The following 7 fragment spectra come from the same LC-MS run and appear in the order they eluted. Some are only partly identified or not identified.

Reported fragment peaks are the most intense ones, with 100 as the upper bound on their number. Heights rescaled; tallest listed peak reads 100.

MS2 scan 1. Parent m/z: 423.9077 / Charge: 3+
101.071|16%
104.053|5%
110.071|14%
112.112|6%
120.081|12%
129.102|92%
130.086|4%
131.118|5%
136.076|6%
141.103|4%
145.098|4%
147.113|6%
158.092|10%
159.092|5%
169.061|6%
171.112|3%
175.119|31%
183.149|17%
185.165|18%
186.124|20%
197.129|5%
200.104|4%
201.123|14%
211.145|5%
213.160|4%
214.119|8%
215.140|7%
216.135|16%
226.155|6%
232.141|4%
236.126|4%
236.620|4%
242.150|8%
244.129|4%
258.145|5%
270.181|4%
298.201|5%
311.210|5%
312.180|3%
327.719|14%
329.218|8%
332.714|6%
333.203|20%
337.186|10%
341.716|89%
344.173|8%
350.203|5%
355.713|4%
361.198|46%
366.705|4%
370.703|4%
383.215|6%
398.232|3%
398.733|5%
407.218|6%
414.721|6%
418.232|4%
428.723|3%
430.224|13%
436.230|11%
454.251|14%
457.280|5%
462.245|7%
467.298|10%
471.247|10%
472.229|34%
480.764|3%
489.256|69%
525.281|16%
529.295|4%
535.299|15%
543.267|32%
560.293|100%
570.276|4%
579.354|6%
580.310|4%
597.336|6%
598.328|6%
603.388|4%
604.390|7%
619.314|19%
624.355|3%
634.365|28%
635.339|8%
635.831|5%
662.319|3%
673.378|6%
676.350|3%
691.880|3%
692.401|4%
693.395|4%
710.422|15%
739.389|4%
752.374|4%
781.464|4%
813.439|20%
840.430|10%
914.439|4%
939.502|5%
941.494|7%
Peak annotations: 560.29 y4, 489.26 y3, 361.20 y2, 472.23 y3-NH3, 543.27 y4-NH3, 175.12 y1, 813.44 y7, 216.14 b2, 101.07 imm. Q, 710.42 b7, 158.09 y1-NH3, 471.25 y8(2+), 344.17 y2-NH3, 329.22 b3, 242.15 IQ internal, 462.25 y8-H2O(2+), 941.49 y8, 673.38 y5, 407.22 y7(2+), 597.34 b6, 311.21 b3-H2O, 159.09 imm. W, 197.13 T[Dehydrated]L internal, 457.28 b4, 236.62 y3-NH3(2+), 200.10 AQ internal, 692.40 b7-H2O, 739.39 y6-NH3, 693.40 b7-NH3, 355.71 b7(2+), 580.31 b6-NH3, 418.23 p-NH3(3+), 781.46 b8
Peptide: SKIQGT[Dehydrated]LAQWR [0.85]

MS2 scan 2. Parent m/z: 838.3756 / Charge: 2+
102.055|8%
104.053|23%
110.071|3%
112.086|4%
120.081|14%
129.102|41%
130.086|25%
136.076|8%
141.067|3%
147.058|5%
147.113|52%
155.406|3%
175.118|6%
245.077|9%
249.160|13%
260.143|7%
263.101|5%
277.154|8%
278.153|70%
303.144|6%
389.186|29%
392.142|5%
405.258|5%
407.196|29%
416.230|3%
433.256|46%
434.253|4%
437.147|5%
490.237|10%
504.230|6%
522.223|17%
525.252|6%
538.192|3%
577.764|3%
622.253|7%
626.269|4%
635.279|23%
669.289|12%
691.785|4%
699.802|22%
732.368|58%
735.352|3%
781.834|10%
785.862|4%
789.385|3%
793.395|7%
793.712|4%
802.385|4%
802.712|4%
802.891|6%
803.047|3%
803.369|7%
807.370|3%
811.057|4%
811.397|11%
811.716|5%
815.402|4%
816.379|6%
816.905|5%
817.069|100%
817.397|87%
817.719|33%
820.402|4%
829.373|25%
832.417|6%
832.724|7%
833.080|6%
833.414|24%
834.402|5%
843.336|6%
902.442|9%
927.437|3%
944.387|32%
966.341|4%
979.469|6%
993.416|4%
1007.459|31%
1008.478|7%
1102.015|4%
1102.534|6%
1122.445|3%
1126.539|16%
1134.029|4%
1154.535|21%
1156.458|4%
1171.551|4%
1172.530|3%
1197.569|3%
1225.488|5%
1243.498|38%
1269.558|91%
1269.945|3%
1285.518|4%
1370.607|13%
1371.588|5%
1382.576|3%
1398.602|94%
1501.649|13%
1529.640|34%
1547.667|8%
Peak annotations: 1398.60 b11, 1269.56 b10, 278.15 y2, 732.37 b6, 147.11 y1, 433.26 b3, 129.10 y1-H2O, 1243.50 y10, 1529.64 b12, 944.39 y7, 1007.46 b8, 407.20 y3, 389.19 y3-H2O, 829.37 p-H2O(2+), 130.09 y1-NH3, 833.41 b7, 635.28 b10(2+), 104.05 imm. M, 699.80 b11(2+), 1154.54 b9, 522.22 y4, 1126.54 a9, 120.08 imm. F, 1501.65 a12, 1370.61 a11, 249.16 a2, 669.29 y5, 781.83 y12(2+), 245.08 DE internal, 102.06 imm. E, 136.08 imm. Y, 277.15 b2, 260.14 y2-H2O, 622.25 y10(2+), 843.34 y6, 979.47 a8, 504.23 b8(2+), 392.14 FDE internal, 437.15 C[Propionamide]FD internal, 405.26 a3, 263.10 FD internal, 1225.49 y10-H2O, 691.79 y11-NH3(2+), 815.40 b7-H2O, 112.09 imm. R-NH3, 577.76 b9(2+), 416.23 b3-NH3, 1382.58 y11-NH3
Peptide: IYRPSDTC[Propionamide]FDEMK [0.90]

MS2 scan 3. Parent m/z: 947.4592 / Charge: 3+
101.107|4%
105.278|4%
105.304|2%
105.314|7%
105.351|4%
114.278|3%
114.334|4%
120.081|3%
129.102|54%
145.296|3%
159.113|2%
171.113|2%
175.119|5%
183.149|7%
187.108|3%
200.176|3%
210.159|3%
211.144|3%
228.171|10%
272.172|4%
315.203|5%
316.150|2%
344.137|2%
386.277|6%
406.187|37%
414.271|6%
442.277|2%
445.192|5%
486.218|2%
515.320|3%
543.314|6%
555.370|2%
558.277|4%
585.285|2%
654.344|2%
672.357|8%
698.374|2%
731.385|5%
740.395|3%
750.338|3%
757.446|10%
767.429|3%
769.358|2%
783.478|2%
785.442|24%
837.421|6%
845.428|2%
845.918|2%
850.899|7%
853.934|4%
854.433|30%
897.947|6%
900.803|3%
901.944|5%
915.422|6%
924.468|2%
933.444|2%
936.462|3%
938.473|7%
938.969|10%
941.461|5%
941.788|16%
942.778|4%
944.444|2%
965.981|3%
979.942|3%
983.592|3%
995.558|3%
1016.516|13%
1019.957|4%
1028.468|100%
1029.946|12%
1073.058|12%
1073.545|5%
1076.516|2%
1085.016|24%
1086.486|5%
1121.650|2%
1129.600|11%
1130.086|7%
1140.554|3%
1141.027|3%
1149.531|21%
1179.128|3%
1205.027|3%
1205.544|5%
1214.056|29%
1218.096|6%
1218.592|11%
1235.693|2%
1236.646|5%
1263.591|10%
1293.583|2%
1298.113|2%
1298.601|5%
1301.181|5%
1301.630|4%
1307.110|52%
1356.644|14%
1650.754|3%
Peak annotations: 1028.47 y18(2+), 1307.11 y23(2+), 406.19 y3, 1214.06 y21(2+), 785.44 b7, 1085.02 y19(2+), 1149.53 y20(2+), 941.79 p-NH3(3+), 1356.64 y24(2+), 1218.59 b22(2+)+i, 1263.59 y22(2+), 757.45 a7, 228.17 b2, 672.36 b6, 850.90 y15(2+), 915.42 y16(2+), 1218.10 b22(2+), 414.27 b4, 543.31 b5, 386.28 a4, 445.19 SVEE internal, 941.46 p-H2O(3+), 175.12 y1, 1298.60 y23-NH3(2+), 1205.54 y21-NH3(2+), 315.20 b3, 1019.96 y18-NH3(2+), 101.11 a1, 979.94 y17(2+), 767.43 b7-H2O, 187.11 VS internal, 1141.03 y20-NH3(2+), 200.18 a2, 211.14 b2-NH3, 210.16 b2-H2O, 515.32 a5, 171.11 LG internal, 159.11 VS-CO internal, 654.34 b6-H2O, 769.36 y14(2+), 316.15 SVE internal, 1298.11 y23-H2O(2+), 944.44 y8-NH3
Peptide: KVSVEELPEEYSGSMTLGRNLDGC[Propionamide]R [0.70]

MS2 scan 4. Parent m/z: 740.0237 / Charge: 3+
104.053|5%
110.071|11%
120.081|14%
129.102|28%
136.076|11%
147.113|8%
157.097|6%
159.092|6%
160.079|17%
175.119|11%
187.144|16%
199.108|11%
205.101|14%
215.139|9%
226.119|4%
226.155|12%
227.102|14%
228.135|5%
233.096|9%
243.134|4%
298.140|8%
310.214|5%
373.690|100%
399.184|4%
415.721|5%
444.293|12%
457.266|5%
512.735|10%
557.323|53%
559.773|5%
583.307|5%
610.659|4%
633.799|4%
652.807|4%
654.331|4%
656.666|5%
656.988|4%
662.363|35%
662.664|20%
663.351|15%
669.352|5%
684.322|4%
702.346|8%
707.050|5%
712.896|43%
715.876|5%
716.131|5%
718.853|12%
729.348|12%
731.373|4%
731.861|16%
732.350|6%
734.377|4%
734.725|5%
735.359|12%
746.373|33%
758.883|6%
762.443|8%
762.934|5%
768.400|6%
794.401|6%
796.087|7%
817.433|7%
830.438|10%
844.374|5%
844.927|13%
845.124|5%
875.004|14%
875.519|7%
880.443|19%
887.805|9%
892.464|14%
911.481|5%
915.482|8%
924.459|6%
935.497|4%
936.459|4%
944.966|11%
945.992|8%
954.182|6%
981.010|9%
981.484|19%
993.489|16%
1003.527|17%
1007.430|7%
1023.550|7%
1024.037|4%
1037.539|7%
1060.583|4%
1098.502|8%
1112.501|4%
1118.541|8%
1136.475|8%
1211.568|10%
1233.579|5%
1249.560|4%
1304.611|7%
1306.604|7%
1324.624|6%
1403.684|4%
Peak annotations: 662.36 y6, 662.66 y19(3+), 981.48 y9, 880.44 y17(2+), 993.49 y19(2+), 205.10 a2, 120.08 imm. F, 844.93 y16(2+), 110.07 imm. H, 175.12 y1, 944.97 y18(2+), 136.08 imm. Y, 233.10 b2, 702.35 y13(2+), 1118.54 y10, 298.14 PEA internal, 1304.61 y12, 794.40 y15(2+), 924.46 y8, 758.88 y14(2+), 104.05 imm. M, 559.77 y10(2+), 583.31 PEATAL internal, 1233.58 y11, 652.81 y12(2+), 1403.68 y13, 936.46 y18-NH3(2+)
Peptide: MTPEATALVADHGFDPVYGAR [0.99]

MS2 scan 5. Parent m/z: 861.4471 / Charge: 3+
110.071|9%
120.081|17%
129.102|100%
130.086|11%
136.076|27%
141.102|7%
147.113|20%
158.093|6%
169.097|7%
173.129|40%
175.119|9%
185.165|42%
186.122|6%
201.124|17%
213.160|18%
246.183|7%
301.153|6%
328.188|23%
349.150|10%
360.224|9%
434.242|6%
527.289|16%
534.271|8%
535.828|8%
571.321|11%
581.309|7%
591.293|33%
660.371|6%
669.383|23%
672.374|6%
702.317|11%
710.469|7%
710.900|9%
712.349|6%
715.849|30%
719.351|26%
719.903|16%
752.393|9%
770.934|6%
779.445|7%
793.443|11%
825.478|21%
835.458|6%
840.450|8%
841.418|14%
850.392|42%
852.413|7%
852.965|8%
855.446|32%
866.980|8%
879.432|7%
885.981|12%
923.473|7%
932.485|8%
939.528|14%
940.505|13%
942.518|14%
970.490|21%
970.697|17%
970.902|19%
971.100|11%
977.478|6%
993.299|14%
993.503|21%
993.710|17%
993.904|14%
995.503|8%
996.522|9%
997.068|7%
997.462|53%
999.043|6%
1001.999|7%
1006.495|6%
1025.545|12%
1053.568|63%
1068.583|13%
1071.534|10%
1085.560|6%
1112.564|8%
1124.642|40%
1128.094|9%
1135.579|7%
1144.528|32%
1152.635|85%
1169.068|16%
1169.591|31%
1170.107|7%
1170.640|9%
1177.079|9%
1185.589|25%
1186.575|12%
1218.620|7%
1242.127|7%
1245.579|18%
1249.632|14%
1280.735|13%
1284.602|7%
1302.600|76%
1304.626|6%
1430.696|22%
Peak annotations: 129.10 y1-H2O, 1152.64 b10, 1302.60 y11, 1053.57 b9, 997.46 y8, 850.39 y7, 185.17 a2, 1124.64 a10, 591.29 y5, 855.45 p-H2O(3+), 1144.53 y9, 715.85 y12(2+), 719.35 y6, 1185.59 y20(2+), 669.38 b12(2+), 328.19 b3, 1430.70 y12, 825.48 b7, 147.11 y1, 213.16 b2, 1245.58 y10, 120.08 imm. F, 1169.07 b20(2+), 719.90 b13(2+), 527.29 b9(2+), 939.53 b8, 1280.74 b11, 130.09 y1-NH3, 793.44 b14(2+), 702.32 y6-NH3, 1071.53 y18(2+), 996.52 b17(2+), 360.22 y3, 710.90 b13-H2O(2+), 1177.08 y20-NH3(2+), 932.49 b16(2+), 534.27 y4, 866.98 b15(2+), 246.18 y2, 1218.62 b21(2+), 1242.13 y21(2+), 879.43 y15(2+), 1284.60 y11-H2O, 186.12 KG internal, 434.24 KGTF internal, 660.37 b12-H2O(2+)
Peptide: VLDILRDNNVKGTFFMQGC[Propionamide]NVK [0.90]

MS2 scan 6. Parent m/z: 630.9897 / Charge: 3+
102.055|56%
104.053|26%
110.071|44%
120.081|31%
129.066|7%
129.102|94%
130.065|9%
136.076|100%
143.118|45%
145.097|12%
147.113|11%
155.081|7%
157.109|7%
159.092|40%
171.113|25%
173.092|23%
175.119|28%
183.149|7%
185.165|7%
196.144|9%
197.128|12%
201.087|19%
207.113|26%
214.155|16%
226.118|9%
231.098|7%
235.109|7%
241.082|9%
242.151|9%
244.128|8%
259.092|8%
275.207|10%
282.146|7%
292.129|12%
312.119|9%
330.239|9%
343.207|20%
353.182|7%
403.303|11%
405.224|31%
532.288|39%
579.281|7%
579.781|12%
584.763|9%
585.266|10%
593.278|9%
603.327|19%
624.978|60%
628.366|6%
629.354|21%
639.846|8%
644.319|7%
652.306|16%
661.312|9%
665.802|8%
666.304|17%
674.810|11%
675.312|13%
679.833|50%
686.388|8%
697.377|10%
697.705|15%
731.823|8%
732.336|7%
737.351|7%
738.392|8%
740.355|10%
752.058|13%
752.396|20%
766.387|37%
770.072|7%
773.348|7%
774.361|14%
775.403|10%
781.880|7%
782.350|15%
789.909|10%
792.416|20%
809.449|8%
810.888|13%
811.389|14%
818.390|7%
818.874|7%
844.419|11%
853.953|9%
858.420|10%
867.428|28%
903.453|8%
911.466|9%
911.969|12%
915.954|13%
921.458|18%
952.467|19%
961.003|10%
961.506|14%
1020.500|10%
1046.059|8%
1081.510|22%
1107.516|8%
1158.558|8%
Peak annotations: 136.08 imm. Y, 624.98 p-NH3(3+), 102.06 imm. E, 679.83 y10(2+), 159.09 imm. W, 532.29 b4, 766.39 b6, 405.22 y6(2+), 120.08 imm. F, 867.43 y13(2+), 175.12 y1, 1081.51 b8, 629.35 y5-NH3, 343.21 y3, 792.42 y6-NH3, 952.47 b7, 603.33 b5, 921.46 y7-NH3, 811.39 y12(2+)+i, 810.89 y12(2+), 858.42 b13(2+), 738.39 a6, 809.45 y6, 157.11 y1-H2O, 737.35 y11(2+), 644.32 y9(2+)
Peptide: RLFDAYWEYFRPAR isolated at M+1 [0.99]

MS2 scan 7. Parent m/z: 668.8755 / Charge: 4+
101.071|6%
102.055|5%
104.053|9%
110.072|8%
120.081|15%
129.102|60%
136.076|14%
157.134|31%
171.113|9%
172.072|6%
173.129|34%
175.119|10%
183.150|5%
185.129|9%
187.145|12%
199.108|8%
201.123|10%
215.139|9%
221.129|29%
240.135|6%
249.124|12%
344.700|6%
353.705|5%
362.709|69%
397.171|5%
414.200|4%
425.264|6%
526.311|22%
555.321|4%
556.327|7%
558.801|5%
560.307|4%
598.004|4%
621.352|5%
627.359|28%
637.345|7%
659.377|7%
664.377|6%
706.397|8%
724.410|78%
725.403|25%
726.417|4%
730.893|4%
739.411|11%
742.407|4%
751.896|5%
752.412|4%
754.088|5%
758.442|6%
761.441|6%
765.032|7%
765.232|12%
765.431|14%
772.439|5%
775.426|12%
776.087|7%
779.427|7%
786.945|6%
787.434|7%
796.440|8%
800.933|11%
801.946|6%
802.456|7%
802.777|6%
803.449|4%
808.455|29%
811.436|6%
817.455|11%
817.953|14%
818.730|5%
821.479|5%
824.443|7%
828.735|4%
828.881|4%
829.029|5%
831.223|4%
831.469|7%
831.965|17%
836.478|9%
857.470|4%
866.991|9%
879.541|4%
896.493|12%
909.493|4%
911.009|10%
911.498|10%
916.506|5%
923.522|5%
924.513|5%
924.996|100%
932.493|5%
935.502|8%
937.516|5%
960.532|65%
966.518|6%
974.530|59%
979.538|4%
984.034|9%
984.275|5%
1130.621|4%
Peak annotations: 925.00 b16(2+), 724.41 y6, 362.71 y6(2+), 974.53 b17(2+), 221.13 a2, 808.46 y21(3+), 627.36 y5, 526.31 y4, 120.08 imm. F, 896.49 b15(2+), 249.12 b2, 775.43 y20(3+), 175.12 y1, 171.11 LG internal, 104.05 imm. M, 706.40 y6-H2O, 110.07 imm. H, 199.11 PT internal, 425.26 y3, 101.07 imm. Q, 811.44 b13(2+), 937.52 y9, 102.06 imm. E, 353.71 y6-H2O(2+), 857.47 y22(3+)
Peptide: TFVMQDVFRRVLELGGVPTTHIR isolated at M+1 [0.90]

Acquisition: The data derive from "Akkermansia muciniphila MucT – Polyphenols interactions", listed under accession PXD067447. The sample was sourced from Akkermansia muciniphila ATCC BAA-835. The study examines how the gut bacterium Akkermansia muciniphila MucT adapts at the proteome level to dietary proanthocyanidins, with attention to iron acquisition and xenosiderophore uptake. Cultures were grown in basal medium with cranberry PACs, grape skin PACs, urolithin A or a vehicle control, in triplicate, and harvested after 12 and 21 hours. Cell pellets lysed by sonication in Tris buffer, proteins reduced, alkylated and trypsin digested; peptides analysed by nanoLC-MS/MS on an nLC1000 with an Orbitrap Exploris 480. The protein sample was treated with trypsin for digestion. Precursors were fragmented using HCD; instrument: Orbitrap Exploris 480.